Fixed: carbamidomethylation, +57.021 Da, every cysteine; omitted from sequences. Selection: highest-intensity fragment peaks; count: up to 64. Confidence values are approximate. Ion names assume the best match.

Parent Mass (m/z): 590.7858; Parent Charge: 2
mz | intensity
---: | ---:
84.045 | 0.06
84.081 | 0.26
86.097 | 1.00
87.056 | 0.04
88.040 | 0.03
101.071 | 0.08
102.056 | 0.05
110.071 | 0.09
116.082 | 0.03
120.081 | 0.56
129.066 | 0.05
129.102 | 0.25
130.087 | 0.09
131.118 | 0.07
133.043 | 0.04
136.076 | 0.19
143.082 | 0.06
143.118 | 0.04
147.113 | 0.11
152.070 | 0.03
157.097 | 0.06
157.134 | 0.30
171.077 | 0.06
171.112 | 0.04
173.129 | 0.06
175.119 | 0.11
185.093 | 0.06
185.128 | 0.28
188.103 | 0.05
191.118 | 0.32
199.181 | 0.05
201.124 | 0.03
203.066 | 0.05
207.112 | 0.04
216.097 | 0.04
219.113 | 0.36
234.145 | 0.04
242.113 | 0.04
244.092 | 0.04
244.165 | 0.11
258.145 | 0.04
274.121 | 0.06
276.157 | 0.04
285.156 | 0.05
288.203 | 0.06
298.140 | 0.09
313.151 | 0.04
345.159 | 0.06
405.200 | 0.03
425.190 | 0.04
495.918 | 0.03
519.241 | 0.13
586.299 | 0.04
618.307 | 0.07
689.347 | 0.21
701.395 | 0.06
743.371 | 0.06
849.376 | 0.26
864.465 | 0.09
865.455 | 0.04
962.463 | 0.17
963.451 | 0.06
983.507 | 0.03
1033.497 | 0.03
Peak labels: y1 (147.113); y2 (276.157); y3 (405.200); y4 (519.241); y5 (618.307); y6 (689.347); y7 (849.376); y7(2+) (425.190); y8 (962.463); y9 (1033.497); b2 (219.113); y1-H2O (129.102); y1-NH3 (130.087); y2-H2O (258.145); a2 (191.118); int(AV-CO) (143.118); int(AL-CO) (157.134); int(AV) (171.112); int(AL) (185.128); int(NE-CO) (216.097); int(NE) (244.092); int(LC) (274.121); int(AVN) (285.156); int(ALC) (345.159); immonium E-H2O (84.045); immonium K-NH3 (84.081); immonium L/I (86.097); immonium N (87.056); immonium E (102.056); immonium F (120.081); immonium C(cam) (133.043)
Plausible peptides:
1) FALCAVNEEK | confident
Formula: C51H81N13O17S; Share of listed intensity explained: 72%; Cleavages seen: 9 of 9; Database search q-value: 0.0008; Precursor neutral mass: 1179.557 Da; Order not fixed by the main ion series: none

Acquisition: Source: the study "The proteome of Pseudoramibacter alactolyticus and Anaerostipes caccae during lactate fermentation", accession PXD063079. The study covers Anaerostipes caccae and Pseudoramibacter alactolyticus. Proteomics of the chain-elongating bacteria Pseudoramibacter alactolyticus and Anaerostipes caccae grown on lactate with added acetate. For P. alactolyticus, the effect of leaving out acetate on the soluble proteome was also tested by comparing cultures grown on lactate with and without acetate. Conditions of this sample: material: cells; time: mid-exponential phase. Proteins were digested with trypsin. Peptides were fragmented with HCD and the spectra were recorded on Q Exactive.